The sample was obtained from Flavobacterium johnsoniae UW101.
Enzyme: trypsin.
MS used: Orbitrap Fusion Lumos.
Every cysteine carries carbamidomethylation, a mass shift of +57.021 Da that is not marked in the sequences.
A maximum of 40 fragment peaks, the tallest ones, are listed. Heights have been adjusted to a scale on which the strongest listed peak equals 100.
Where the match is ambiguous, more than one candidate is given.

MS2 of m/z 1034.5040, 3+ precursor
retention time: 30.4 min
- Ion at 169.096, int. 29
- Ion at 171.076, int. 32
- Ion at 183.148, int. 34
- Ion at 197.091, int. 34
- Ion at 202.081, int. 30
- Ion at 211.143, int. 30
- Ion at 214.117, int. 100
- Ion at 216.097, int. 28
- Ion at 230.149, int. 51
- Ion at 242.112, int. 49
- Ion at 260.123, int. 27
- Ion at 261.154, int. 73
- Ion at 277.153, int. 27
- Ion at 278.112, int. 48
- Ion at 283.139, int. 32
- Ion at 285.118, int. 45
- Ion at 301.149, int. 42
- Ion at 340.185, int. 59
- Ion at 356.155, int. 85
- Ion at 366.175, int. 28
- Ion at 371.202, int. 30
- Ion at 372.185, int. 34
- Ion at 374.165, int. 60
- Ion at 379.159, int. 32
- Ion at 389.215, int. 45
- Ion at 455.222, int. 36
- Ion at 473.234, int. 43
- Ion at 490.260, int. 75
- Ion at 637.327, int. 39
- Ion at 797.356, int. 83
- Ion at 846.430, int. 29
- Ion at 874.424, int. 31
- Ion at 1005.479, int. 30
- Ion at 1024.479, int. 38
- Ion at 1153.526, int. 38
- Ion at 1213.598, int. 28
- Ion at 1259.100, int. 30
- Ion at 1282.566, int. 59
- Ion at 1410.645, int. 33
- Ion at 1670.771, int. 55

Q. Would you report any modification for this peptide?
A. No reportable modification.

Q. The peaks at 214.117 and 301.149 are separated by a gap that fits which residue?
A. The observed gap, 87.032, agrees with the residue mass of serine (S), 87.032.

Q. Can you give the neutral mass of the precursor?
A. That works out to 3100.490 Da: (m/z − 1.00728) × 3.

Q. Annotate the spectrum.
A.
* 214.117 = b(2)
* 797.356 = y(6)
* 490.260 = y(4)
* 261.154 = y(2)
* 374.165 = int(NSTA)
* 340.185 = int(PIE)
* 1282.566 = y(10)
* 1670.771 = y(13)
* 230.149 = int(TK)
* 242.112 = int(STA-H2O)
* 278.112 = int(YN)
* 389.215 = y(3)
* 473.234 = b(5)
* 301.149 = b(3)
* 637.327 = y(5)
* 1024.479 = y(8)
* 1153.526 = y(9)
* 455.222 = b(5)-H2O
* 372.185 = y(3)-NH3
* 183.148 = int(PI-CO)
* 197.091 = b(2)-NH3
* 379.159 = int(YNT)
* 283.139 = b(3)-H2O
* 371.202 = y(3)-H2O
* 211.143 = int(PI)
* 202.081 = int(NS)
* 1005.479 = y(16)^2
* 846.430 = b(15)^2
* 216.097 = int(NT)
* 260.123 = int(STA)
* 277.153 = int(IY)

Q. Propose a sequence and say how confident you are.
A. VNSTAIYNTKPIEPYKEENICFTQNK
Certainty: secure, 99%
Other candidates: none close

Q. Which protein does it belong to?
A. alpha-L-fucosidase (Fjoh_2040, A5FIA5), residues 390 to 415.